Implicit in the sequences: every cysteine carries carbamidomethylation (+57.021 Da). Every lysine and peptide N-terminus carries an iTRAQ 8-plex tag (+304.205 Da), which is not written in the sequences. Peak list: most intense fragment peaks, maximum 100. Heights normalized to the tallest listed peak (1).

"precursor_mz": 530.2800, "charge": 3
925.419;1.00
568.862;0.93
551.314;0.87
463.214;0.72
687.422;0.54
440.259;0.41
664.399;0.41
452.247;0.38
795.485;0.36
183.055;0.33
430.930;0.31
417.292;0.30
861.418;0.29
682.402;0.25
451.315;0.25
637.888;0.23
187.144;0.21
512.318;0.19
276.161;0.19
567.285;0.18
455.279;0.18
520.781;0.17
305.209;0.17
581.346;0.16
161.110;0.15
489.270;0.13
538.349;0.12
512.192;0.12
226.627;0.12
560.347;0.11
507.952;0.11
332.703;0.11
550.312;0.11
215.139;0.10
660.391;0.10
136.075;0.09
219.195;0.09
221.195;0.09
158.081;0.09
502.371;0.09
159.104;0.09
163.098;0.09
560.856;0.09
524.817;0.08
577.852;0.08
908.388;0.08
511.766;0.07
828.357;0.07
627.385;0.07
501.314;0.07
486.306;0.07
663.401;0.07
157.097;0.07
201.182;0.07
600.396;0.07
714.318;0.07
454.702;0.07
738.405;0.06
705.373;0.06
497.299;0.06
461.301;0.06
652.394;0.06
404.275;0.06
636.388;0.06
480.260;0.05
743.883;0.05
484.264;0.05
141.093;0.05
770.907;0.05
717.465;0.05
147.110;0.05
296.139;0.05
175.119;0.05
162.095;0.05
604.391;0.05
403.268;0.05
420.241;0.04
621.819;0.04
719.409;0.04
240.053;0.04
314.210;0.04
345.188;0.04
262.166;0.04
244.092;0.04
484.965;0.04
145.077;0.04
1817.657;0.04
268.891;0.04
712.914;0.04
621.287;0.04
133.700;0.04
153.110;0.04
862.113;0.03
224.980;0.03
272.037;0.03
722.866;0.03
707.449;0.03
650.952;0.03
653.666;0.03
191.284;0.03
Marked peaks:
175.119,y1+
480.260,y4+
567.285,y5+
714.318,y6+
828.357,y7+
925.419,y8+
463.214,y8++
452.247,b1+
551.314,b2+
664.399,b3+
861.418,y8-CH4SO+
908.388,y8-NH3+
454.702,y8-NH3++
Peptide candidates:
  M[Oxidation]VLPNM[Oxidation]SFSAR: 0.99
PTMs: oxidation on M1 and oxidation on M6
Formula: C61[13C]7H113N18[15N]O20S2
Calculated monoisotopic mass: 1587.8056 Da
Mass error: +7.9 ppm
Share of listed intensity explained: 30%
Bond coverage: 8 of 10
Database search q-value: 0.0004
Source protein: Mitochondrial carrier protein (PHATRDRAFT_11083, B7FUW3)
Protein's organism: Phaeodactylum tricornutum
Precursor neutral mass: 1587.818 Da

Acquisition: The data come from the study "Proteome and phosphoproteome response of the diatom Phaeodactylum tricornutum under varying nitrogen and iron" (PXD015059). Derived from Phaeodactylum tricornutum. Experimental condition: material: cells. Cleavage enzyme: trypsin. The instrument used was LTQ Orbitrap Velos.